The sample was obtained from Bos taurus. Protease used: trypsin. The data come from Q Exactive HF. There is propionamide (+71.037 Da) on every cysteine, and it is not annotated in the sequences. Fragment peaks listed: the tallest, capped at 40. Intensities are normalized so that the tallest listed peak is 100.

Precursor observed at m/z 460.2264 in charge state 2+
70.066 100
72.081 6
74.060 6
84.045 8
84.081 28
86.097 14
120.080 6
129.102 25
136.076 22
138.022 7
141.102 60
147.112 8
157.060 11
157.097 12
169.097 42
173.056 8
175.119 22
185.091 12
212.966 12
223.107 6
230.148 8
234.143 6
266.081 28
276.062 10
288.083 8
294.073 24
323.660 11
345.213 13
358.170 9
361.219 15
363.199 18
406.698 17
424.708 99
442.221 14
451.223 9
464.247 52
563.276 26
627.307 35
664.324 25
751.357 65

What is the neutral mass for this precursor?
Take the m/z, subtract 1.00728, multiply what remains by 2, and you get 918.438 Da.

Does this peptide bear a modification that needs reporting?
No, there is none to report.

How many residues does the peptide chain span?
The peptide is 9 residues long.

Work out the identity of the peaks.
175.119 y1 +R
361.219 y3 +SV
563.276 y5 +SD
664.324 y6 +T
751.357 y7 +S
424.708 y8(2+) +P
169.097 b2 +AP
323.660 y6-H2O(2+)
141.102 a2
451.223 parent-H2O(2+)
157.097 int PS-CO
185.091 int PS
70.066 Imm-P
72.081 Imm-V
74.060 Imm-T

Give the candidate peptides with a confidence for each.
APSTSDSVR [99%]

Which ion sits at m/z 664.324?
m/z 664.324 is due to y6, that is, the last 6 residues (TSDSVR), charge 1+.

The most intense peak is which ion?
The ion Imm-P accounts for m/z 70.066: the immonium ion of proline.

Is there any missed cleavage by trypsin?
No, none.